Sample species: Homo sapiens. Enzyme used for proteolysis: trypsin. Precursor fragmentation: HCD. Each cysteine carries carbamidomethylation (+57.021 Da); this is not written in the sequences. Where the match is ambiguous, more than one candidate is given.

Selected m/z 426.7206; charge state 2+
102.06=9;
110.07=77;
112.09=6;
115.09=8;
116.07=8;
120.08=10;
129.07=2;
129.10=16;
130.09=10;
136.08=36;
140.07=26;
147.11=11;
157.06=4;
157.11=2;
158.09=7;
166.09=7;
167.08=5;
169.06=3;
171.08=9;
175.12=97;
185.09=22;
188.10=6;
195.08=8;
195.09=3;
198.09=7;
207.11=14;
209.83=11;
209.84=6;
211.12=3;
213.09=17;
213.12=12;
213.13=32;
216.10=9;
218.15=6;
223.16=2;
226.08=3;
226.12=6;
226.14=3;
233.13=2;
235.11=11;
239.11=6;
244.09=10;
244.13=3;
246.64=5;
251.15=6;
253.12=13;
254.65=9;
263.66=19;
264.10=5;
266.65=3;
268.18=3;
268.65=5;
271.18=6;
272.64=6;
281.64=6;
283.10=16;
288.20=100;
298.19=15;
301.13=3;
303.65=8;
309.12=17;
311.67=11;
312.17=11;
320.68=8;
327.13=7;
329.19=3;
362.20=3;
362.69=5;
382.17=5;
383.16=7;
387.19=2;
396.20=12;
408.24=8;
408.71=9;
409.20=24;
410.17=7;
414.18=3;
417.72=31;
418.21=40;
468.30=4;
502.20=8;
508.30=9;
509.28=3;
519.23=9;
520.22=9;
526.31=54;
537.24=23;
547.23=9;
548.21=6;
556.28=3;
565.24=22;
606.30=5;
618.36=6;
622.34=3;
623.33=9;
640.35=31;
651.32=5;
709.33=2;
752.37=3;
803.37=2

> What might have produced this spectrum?
(-17.03)-QTNTHIR
Match confidence: probable, 90%

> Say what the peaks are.
110.07: imm(H)
112.09: imm(R-NH3)
157.11: y1-H2O
158.09: y1-NH3
175.12: y1
185.09: a2
188.10: internal TN-CO
195.08: b2-H2O
198.09: internal TN-H2O
211.12: internal TH-CO
213.09: b2
216.10: internal TN
223.16: internal HI-CO
239.11: internal TH
251.15: internal HI
254.65: y4-H2O++
263.66: y4++
271.18: y2-NH3
288.20: y2
309.12: b3-H2O
311.67: y5-H2O++
312.17: y5-NH3++
320.68: y5++
327.13: b3
362.20: y6-H2O++
362.69: y6-NH3++
408.24: y3-NH3
410.17: b4-H2O
417.72: prec-H2O++
418.21: prec-NH3++
508.30: y4-H2O
509.28: y4-NH3
526.31: y4
537.24: a5
547.23: b5-H2O
548.21: b5-NH3
565.24: b5
622.34: y5-H2O
623.33: y5-NH3
640.35: y5

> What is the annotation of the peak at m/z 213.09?
m/z 213.09 is assigned as b2, that is, the first 2 residues (QT), charge 1+.

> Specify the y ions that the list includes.
y1, y2, y4 and y5.

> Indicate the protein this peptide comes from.
Serine protease inhibitor Kazal-type 5 (SPINK5, Q9NQ38), residues 1035 to 1041.